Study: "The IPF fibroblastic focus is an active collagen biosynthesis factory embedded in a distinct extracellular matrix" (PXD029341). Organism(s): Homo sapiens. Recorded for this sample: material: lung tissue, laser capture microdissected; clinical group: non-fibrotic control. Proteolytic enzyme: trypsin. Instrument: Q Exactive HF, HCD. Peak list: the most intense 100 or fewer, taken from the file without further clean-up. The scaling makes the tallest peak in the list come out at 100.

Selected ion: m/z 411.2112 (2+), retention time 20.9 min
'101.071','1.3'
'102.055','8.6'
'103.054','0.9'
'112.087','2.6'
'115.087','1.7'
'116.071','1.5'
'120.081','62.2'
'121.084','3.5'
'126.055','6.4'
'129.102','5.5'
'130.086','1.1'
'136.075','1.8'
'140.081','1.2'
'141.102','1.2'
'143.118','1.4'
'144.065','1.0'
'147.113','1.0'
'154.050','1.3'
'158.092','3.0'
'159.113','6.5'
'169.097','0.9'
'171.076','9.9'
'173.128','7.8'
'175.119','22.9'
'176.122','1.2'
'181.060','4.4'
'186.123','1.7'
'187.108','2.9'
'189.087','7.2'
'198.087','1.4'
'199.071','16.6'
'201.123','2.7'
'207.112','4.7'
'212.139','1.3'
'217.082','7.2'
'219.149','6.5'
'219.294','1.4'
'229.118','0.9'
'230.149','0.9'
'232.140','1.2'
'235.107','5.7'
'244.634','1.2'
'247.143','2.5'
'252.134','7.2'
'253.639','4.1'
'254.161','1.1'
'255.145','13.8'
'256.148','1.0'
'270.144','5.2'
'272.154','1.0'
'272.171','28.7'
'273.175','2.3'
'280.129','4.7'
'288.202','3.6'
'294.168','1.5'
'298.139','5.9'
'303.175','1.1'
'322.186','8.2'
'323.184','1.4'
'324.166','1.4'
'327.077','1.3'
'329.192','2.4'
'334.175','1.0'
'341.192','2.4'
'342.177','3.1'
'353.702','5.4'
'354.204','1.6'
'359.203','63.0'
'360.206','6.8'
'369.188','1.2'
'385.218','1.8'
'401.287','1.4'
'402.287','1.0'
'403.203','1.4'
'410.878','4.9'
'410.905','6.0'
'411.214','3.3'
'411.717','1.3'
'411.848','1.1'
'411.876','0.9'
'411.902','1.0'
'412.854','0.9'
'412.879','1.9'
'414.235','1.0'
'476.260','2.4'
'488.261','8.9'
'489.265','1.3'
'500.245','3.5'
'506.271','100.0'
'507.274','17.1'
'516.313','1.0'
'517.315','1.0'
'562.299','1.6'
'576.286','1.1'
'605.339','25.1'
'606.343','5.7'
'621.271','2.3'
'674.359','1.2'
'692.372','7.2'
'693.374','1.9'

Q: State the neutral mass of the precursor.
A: It comes to 820.408 Da, via (m/z − 1.00728) × 2.

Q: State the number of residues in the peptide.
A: The peptide is 7 residues long.

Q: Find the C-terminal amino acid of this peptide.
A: Arginine, i.e. R.

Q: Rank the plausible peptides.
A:
* ESVFSPR (confidence 0.99)

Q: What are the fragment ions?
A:
506.271 y4
359.203 y3
120.081 imm. F
272.171 y2
605.339 y5
175.119 y1
507.274 y4 13C
199.071 b2-H2O
255.145 y2-NH3
488.261 y4-H2O
102.055 a1
692.372 y6
217.082 b2
189.087 a2
360.206 y3 13C
219.149 internal-VF-CO
159.113 internal-SV-CO
298.139 b3-H2O
235.107 internal-FS
606.343 y5 13C
207.112 internal-FS-CO
253.639 y4^2
121.084 imm. F 13C
411.214 p^2
342.177 y3-NH3
158.092 y1-NH3
187.108 internal-SV
112.087 imm. R-NH3
247.143 internal-VF
341.192 y3-H2O
273.175 y2 13C
693.374 y6 13C
294.168 y5-H2O^2
411.717 p^2 13C
489.265 y4-H2O 13C
674.359 y6-H2O
244.634 y4-H2O^2
176.122 y1 13C
303.175 y5^2
254.161 y2-H2O
334.175 internal-SVF
256.148 y2-NH3 13C
169.097 internal-SV-H2O